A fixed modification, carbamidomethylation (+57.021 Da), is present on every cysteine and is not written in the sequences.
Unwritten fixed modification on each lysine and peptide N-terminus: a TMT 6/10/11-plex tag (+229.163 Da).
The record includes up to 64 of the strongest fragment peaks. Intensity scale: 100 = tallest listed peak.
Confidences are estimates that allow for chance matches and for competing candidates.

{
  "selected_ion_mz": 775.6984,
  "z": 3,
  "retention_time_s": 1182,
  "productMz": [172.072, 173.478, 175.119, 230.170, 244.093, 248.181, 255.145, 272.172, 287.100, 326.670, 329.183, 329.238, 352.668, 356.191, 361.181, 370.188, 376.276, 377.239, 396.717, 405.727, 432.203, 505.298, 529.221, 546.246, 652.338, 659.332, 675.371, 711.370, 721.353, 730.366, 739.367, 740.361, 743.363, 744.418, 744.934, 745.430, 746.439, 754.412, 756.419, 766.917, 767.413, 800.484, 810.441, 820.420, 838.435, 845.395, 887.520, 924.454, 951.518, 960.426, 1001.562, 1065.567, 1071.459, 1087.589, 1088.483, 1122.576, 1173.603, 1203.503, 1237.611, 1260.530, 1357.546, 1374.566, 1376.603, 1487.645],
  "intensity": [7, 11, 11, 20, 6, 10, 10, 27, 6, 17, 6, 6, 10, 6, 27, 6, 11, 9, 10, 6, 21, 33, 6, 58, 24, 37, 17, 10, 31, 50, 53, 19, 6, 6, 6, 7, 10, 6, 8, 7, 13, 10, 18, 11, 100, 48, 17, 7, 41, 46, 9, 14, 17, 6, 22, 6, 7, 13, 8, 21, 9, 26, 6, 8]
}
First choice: FQM[Oxidation]SVINGDQN[Deamidated]DAINCPR
Conf.: 99%
Molecular formula: C93[13C]4H154N27[15N]O34S2 | Precursor error: +0.2 ppm | Intensity explained: 78%
Explained peaks:
838.435  b5+
546.246  y4+
739.367  b4+
730.366  y6+
845.395  y7+
960.426  y8+
951.518  b6+
659.332  y5+
505.298  b2+
721.353  b4-H2O+
272.172  y2+
1374.566  y12+
652.338  b3+
1088.483  y9+
1260.530  y11+
432.203  y3+
230.170  intact tag
810.441  a5+
1071.459  y9-NH3+
887.520  b6-CH4SO+
675.371  b4-CH4SO+
1065.567  b7+
1203.503  y10+
820.420  b5-H2O+
175.119  y1+
255.145  y2-NH3+
711.370  a4+
1001.562  b7-CH4SO+
1357.546  y12-NH3+
377.239  b1+
1487.645  y13+
1237.611  b9+
172.072  internal-NG
529.221  y4-NH3+
287.100  internal-NGD
244.093  internal-DQ
1122.576  b8+

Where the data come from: The sample is from Chlamydomonas reinhardtii. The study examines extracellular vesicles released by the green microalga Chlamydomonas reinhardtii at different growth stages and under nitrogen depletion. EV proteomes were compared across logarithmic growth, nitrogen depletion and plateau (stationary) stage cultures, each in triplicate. Recorded for this sample: material: extracellular vesicles from culture medium. The peptides come from proteins digested with trypsin. The measurements used Orbitrap Fusion as the mass spectrometer and HCD for fragmentation.